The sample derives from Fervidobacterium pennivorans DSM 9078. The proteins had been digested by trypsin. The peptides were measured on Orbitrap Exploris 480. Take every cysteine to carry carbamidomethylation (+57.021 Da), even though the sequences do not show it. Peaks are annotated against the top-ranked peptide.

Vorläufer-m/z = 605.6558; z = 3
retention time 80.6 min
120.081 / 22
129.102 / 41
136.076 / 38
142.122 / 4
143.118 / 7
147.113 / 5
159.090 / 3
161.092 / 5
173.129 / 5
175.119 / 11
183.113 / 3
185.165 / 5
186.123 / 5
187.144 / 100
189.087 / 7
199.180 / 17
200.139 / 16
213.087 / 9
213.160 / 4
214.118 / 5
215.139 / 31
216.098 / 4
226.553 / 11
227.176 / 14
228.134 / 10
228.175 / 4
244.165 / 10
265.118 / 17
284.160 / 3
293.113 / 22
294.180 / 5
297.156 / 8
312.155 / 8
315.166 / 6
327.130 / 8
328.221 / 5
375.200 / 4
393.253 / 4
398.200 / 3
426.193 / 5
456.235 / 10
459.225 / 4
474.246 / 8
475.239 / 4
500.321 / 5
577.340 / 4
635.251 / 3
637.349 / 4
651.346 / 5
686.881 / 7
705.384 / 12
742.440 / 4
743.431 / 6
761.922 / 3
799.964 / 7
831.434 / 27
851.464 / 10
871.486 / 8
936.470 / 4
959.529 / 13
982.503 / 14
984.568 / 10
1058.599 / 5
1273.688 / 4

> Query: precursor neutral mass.
1813.946 Da, i.e. (m/z − 1.00728) × 3.

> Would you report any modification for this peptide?
No reportable modification.

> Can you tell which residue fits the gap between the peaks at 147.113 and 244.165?
The step is 97.052; proline (P) has residue mass 97.053 and matches it.

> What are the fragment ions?
mz,ion
129.10,y1-H2O
136.08,imm. Y
147.11,y1
244.17,y2
265.12,a2
293.11,b2
327.13,internal PDN
500.32,y5
705.38,y13++
742.44,y7
761.92,y14++
871.49,y8
984.57,y9

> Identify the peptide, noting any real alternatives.
YEIPDNVLEELAGKPK
Confidence in the match: 0.99
Looks chimeric with: NLMSIIYAER (2+), giving y1 175.12, b2 228.13, y3 375.20, y5 651.35, y7 851.46, y8 982.50